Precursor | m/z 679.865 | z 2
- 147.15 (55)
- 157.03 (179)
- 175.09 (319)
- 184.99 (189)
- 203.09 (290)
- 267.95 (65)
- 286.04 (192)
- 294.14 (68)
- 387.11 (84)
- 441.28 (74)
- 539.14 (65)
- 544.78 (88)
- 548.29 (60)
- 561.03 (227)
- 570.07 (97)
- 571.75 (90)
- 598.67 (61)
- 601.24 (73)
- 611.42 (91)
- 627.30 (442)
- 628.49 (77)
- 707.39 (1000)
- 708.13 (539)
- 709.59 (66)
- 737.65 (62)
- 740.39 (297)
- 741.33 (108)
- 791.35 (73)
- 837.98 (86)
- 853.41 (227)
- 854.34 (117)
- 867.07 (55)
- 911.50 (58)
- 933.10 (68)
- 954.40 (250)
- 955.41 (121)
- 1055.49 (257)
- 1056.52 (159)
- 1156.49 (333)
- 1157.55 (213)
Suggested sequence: TTTTTLLGEFFK
Match confidence: 99%
Modified residues: none
Calculated monoisotopic mass: 1357.7129 Da
Share of listed intensity explained: 58%
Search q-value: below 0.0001
Organism: Filifactor alocis
Neutral mass: 1357.715 Da
Order not fixed by the main ion series: none
Labelled peaks:
- 147.15 (55) (y1)
- 157.03 (179) (?)
- 175.09 (319) (a2)
- 184.99 (189) (b2-H2O)
- 203.09 (290) (b2)
- 267.95 (65) (?)
- 286.04 (192) (b3-H2O)
- 294.14 (68) (y2)
- 387.11 (84) (b4-H2O)
- 441.28 (74) (y3)
- 539.14 (65) (?)
- 544.78 (88) (?)
- 548.29 (60) (?)
- 561.03 (227) (?)
- 570.07 (97) (y4)
- 571.75 (90) (?)
- 598.67 (61) (?)
- 601.24 (73) (b6-H2O)
- 611.42 (91) (?)
- 627.30 (442) (y5)
- 628.49 (77) (y5 M+1)
- 707.39 (1000) (?)
- 708.13 (539) (?)
- 709.59 (66) (?)
- 737.65 (62) (?)
- 740.39 (297) (y6)
- 741.33 (108) (y6 M+1)
- 791.35 (73) (?)
- 837.98 (86) (?)
- 853.41 (227) (y7)
- 854.34 (117) (y7 M+1)
- 867.07 (55) (?)
- 911.50 (58) (?)
- 933.10 (68) (?)
- 954.40 (250) (y8)
- 955.41 (121) (y8 M+1)
- 1055.49 (257) (y9)
- 1056.52 (159) (y9 M+1)
- 1156.49 (333) (y10)
- 1157.55 (213) (y10 M+1)

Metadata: Organism of origin: Filifactor alocis. Plate-grown cells (FAA, anaerobic, 3 days) suspended in PBS, digested with PreOmics iST kit; nano-LC C18 (EASY-Spray) 110 min gradient, Orbitrap Fusion DDA, HCD ion trap MS/MS; pooled reference sample for Progenesis label-free quantification. The sample: material: cells; medium: fastidious anaerobe agar; time: 3 days; extract: tryptic digest (PreOmics iST). Protease: trypsin. Instrument used: Orbitrap Fusion. Fragmentation used: HCD. MS2 resolution: low (0.5 m/z tolerance).